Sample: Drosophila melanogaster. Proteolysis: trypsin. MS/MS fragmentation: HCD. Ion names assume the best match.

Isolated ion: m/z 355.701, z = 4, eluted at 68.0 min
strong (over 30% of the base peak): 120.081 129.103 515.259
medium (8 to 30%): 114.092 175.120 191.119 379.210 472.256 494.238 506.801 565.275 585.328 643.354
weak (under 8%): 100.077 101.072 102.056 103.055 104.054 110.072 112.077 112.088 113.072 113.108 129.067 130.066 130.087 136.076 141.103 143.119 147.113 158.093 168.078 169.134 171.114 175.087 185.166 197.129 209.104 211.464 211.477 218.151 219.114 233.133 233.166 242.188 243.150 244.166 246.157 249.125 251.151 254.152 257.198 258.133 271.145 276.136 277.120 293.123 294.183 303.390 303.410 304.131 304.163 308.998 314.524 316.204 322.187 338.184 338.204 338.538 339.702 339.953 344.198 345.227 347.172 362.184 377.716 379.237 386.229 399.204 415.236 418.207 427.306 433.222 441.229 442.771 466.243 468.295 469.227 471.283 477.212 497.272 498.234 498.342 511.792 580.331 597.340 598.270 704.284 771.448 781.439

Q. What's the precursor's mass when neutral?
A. The expression (m/z − 1.00728) × 4 evaluates to 1418.775 Da.

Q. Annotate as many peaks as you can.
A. 101.072 (internal-AG-CO); 102.056 (imm. E); 104.054 (imm. M); 112.088 (imm. R-NH3); 120.081 (imm. F); 129.067 (internal-AG); 143.119 (internal-GL-CO); 158.093 (y1-NH3); 171.114 (internal-GL); 175.120 (y1); 191.119 (internal-FA-CO); 197.129 (b2-CH4SO); 219.114 (internal-FA); 233.133 (a2); 242.188 (internal-LK); 249.125 (y4-H2O++); 257.198 (internal-KK); 258.133 (y4++); 276.136 (internal-FAG); 304.163 (y2); 314.524 (y8+++); 338.204 (y9+++); 338.538 (y9+++ isotope); 339.702 (precursor-CH4SO++++); 339.953 (precursor-CH4SO++++ isotope); 344.198 (b3-CH4SO); 377.716 (y6-NH3++); 386.229 (y6++); 415.236 (b4-CH4SO); 418.207 (y3); 427.306 (internal-GLKK); 442.771 (y7++); 468.295 (internal-KKPN); 471.283 (y8++); 472.256 (b5-CH4SO); 498.234 (y4-NH3); 506.801 (y9++); 515.259 (y4); 580.331 (y10++); 643.354 (y5); 771.448 (y6)

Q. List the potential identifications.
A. M(+15.99)IFAGLKKPNER
Assignment confidence: confident

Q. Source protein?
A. Cytochrome c-2 (Cyt-c-p, P84029), residues 85 to 96.

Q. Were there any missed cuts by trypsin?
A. The sequence shows 1: after K7.